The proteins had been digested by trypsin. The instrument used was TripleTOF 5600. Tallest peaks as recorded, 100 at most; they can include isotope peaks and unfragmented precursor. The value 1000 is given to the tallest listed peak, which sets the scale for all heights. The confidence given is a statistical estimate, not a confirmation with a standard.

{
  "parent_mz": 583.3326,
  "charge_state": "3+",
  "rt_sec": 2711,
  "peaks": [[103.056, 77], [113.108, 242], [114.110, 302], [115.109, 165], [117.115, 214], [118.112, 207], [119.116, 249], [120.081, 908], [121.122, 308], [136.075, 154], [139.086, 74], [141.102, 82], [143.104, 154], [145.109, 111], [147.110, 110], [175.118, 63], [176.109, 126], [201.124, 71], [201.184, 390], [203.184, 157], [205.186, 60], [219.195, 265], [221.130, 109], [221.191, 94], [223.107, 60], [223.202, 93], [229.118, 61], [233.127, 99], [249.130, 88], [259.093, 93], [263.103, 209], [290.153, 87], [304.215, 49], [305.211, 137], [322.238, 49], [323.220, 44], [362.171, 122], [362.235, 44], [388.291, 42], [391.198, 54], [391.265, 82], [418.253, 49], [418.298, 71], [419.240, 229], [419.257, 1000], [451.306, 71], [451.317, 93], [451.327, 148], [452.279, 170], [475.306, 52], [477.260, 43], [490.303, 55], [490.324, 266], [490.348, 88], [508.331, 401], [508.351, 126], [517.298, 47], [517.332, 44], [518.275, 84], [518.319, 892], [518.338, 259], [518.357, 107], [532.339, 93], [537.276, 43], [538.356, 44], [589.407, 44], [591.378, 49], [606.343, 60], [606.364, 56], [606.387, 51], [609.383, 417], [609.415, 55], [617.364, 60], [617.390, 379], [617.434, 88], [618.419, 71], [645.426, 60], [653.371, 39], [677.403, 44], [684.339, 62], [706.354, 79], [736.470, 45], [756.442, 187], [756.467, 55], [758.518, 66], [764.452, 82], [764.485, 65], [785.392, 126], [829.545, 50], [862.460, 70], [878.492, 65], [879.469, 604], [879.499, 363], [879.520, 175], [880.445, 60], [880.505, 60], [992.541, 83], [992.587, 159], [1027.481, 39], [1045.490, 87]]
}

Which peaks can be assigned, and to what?
tag reporter 113.108
tag reporter 114.110
tag reporter 115.109
tag reporter 117.115
tag reporter 118.112
tag reporter 119.116
tag reporter 121.122
intact tag 305.211
internal VFD 362.171
a1 391.265
b1 419.257
y1 451.317
a2 490.324
y2 508.331
b2 518.319
a3 589.407
y3-H2O 591.378
y3 609.383
b3 617.390
a4 736.470
y4 756.467
b4 764.452
b5-NH3 862.460
b5 879.499
b5 M+1 880.505
b6 992.587

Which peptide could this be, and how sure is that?
[iTRAQ8plex]-NVVFDIFTGK[iTRAQ8plex], 0.99